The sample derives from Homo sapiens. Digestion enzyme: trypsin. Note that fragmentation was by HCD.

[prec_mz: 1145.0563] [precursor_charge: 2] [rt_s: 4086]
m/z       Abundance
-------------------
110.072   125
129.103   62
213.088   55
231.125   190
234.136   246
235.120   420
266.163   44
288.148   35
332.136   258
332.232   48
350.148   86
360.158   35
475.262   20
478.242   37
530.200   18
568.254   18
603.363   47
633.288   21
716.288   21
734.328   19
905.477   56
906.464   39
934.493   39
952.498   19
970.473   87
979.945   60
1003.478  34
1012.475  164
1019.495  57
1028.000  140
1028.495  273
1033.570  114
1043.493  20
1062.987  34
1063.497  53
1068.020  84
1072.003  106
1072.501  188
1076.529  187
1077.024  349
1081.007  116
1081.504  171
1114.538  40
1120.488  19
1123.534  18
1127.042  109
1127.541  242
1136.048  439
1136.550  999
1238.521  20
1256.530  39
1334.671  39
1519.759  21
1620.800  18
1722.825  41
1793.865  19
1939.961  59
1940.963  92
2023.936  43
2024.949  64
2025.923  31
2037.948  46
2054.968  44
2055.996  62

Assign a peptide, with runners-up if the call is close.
{"HPDFATTGQWDVTTERDGKK": "confident, 99%"}

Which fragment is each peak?
precursor-NH3^2 (1136.550); precursor-H2O^2 (1136.048); b2 (235.120); y19^2 iso1 (1077.024); y18^2 iso1 (1028.495); b3-H2O (332.136); b19^2 iso1 (1072.501); y19^2 (1076.529); y18^2 (1028.000); H immonium (110.072); y9 (1033.570); b19^2 (1072.003); y17 iso1 (1940.963); y17^2 (970.473); b3 (350.148); y19-NH3^2 (1068.020); y1-H2O (129.103); y17 (1939.961); y18-NH3^2 (1019.495); int PD (213.088); b19-NH3^2 (1063.497); y3 (332.232); y5 (603.363); y18-NH3 (2037.948); y18 (2054.968); b11 (1256.530); y11 (1334.671); y8 (934.493); int PDF (360.158); b19-H2O^2 (1062.987); int PDFATT (633.288); y13 (1519.759); b11-H2O (1238.521); b5 (568.254); y14 (1620.800)

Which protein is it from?
Flavin-containing monooxygenase 3 (FMO3, P31513), residues 116 to 135.

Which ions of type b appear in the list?
b2, b3, b5, b11 and b19.